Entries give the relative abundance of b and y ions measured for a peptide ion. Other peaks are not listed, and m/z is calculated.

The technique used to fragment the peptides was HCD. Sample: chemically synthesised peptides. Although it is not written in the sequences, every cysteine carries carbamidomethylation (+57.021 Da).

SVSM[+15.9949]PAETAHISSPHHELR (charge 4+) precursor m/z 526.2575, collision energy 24
[
187.11, 17 b_2
274.14, 2 b_3
277.66, 1 y_4++
288.20, 2 y_2
421.18, 2 b_4
462.24, 2 y_12+++
481.74, 1 y_8++
528.93, 2 y_14+++
538.29, 2 y_9++
561.29, 100 y_15+++
606.82, 2 y_10++
610.30, 8 y_16+++
639.31, 31 y_17+++
692.86, 4 y_12++
757.38, 5 y_13++
792.90, 3 y_14++
841.42, 59 y_15++
962.48, 1 y_8
]

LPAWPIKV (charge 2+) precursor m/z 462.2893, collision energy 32
[
118.09, 20 y_1
211.14, 39 b_2
246.18, 68 y_2
282.18, 18 b_3
405.75, 100 y_7++
456.32, 89 y_4
468.26, 21 b_4
565.31, 28 b_5
642.40, 53 y_5
678.40, 9 b_6
713.43, 42 y_6
810.49, 40 y_7
]

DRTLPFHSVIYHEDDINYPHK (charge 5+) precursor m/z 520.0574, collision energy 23
[
147.11, 9 y_1
191.12, 7 y_3++
284.17, 7 y_2
292.16, 7 b_5++
329.67, 2 y_5++
381.22, 49 y_3
386.21, 23 y_6++
434.23, 13 b_7++
477.74, 7 b_8++
486.27, 12 b_4
489.59, 7 b_12+++
501.24, 8 y_8++
527.28, 3 b_9++
532.60, 3 b_13+++
544.29, 14 y_4
565.76, 11 y_9++
570.95, 11 b_14+++
577.28, 14 y_14+++
583.82, 10 b_10++
609.29, 100 b_15+++
622.96, 17 y_15+++
646.98, 21 b_16+++
658.33, 11 y_5
665.35, 12 b_11++
685.00, 61 b_17+++
730.39, 22 b_6
772.36, 4 y_12++
913.43, 7 b_15++
969.97, 4 b_16++
]

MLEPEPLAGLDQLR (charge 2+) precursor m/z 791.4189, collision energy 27
[
175.12, 4 y_1
245.13, 57 b_2
288.20, 3 y_2
374.17, 39 b_3
416.26, 8 y_3
471.23, 3 b_4
491.79, 78 y_9++
531.29, 8 y_4
556.31, 3 y_10++
600.27, 9 b_5
604.84, 95 y_11++
644.37, 4 y_5
669.36, 10 y_12++
701.39, 39 y_6
772.43, 33 y_7
810.41, 2 b_7
881.44, 3 b_8
885.52, 6 y_8
982.57, 94 y_9
1111.61, 7 y_10
1208.66, 100 y_11
1337.71, 9 y_12
]

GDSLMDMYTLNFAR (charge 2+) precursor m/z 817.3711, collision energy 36
[
173.06, 14 b_2
175.12, 32 y_1
246.16, 14 y_2
260.09, 57 b_3
373.17, 8 b_4
393.22, 12 y_3
504.21, 1 b_5
507.27, 27 y_4
620.35, 28 y_5
721.40, 62 y_6
884.46, 81 y_7
1015.50, 75 y_8
1130.53, 100 y_9
1261.57, 67 y_10
1374.65, 3 y_11
]

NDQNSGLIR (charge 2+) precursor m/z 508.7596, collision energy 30
[
175.12, 31 y_1
230.08, 30 b_2
288.20, 26 y_2
358.14, 15 b_3
401.29, 6 y_3
458.31, 38 y_4
545.34, 49 y_5
659.38, 100 y_6
787.44, 63 y_7
902.47, 16 y_8
]

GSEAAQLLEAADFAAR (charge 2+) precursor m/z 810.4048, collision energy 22
[
145.06, 4 b_2
175.12, 12 y_1
246.16, 24 y_2
274.10, 12 b_3
317.19, 25 y_3
345.14, 29 b_4
416.18, 46 b_5
464.26, 24 y_4
544.24, 39 b_6
579.29, 51 y_5
602.82, 11 y_11++
638.34, 6 y_12++
650.33, 64 y_6
657.32, 79 b_7
673.86, 4 y_13++
721.36, 81 y_7
738.38, 6 y_14++
770.40, 47 b_8
850.41, 100 y_8
899.45, 22 b_9
963.49, 94 y_9
970.48, 18 b_10
1041.52, 12 b_11
1076.57, 49 y_10
1156.55, 4 b_12
1204.63, 32 y_11
1275.67, 15 y_12
1303.62, 4 b_13
1346.71, 3 y_13
1374.65, 4 b_14
1445.69, 1 b_15
]

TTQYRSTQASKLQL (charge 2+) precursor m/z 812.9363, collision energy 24
[
260.16, 11 y_2
626.82, 11 b_11++
683.36, 78 b_12++
747.39, 100 b_13++
966.46, 11 b_8
1037.50, 22 b_9
1124.53, 22 b_10
1252.63, 22 b_11
1365.71, 22 b_12
]

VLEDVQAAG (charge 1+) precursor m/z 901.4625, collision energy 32
[
147.08, 11 y_2
213.16, 51 b_2
218.11, 4 y_3
342.20, 15 b_3
346.17, 16 y_4
445.24, 2 y_5
457.23, 100 b_4
556.30, 28 b_5
684.36, 16 b_6
755.39, 19 b_7
826.43, 3 b_8
]

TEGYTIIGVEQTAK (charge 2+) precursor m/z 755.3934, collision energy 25
[
147.11, 3 y_1
218.15, 3 y_2
231.10, 29 b_2
288.12, 22 b_3
319.20, 4 y_3
447.26, 6 y_4
451.18, 12 b_4
530.31, 2 y_10++
552.23, 9 b_5
576.30, 17 y_5
640.35, 2 y_12++
665.31, 15 b_6
675.37, 11 y_6
732.39, 100 y_7
778.40, 8 b_7
835.42, 2 b_8
845.47, 88 y_8
934.49, 2 b_9
958.56, 35 y_9
1059.60, 58 y_10
1063.53, 1 b_10
1222.67, 7 y_11
1279.69, 36 y_12
]

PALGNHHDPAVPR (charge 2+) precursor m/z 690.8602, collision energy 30
[
169.10, 7 b_2
175.12, 4 y_1
272.17, 19 y_2
282.18, 1 b_3
371.24, 1 y_3
453.25, 3 b_5
464.74, 3 y_8++
505.74, 1 b_10++
521.76, 1 y_9++
539.33, 100 y_5
550.27, 7 y_10++
555.28, 1 b_11++
590.30, 10 b_6
606.82, 15 y_11++
642.33, 8 y_12++
654.36, 10 y_6
727.36, 7 b_7
791.42, 16 y_7
842.39, 53 b_8
928.47, 8 y_8
1010.48, 3 b_10
1042.52, 1 y_9
1099.54, 6 y_10
1109.55, 9 b_11
]

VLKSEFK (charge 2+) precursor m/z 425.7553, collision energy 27
[
147.11, 9 y_1
213.16, 20 b_2
294.18, 26 y_2
319.68, 14 y_5++
376.22, 28 y_6++
423.22, 3 y_3
428.29, 2 b_4
510.26, 36 y_4
557.33, 8 b_5
638.35, 100 y_5
704.40, 3 b_6
751.43, 34 y_6
]

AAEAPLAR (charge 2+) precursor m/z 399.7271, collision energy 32
[
143.08, 52 b_2
175.12, 28 y_1
228.65, 32 y_4++
246.16, 11 y_2
264.17, 2 y_5++
272.12, 25 b_3
343.16, 1 b_4
359.24, 12 y_3
456.29, 100 y_4
527.33, 67 y_5
656.37, 67 y_6
727.41, 10 y_7
]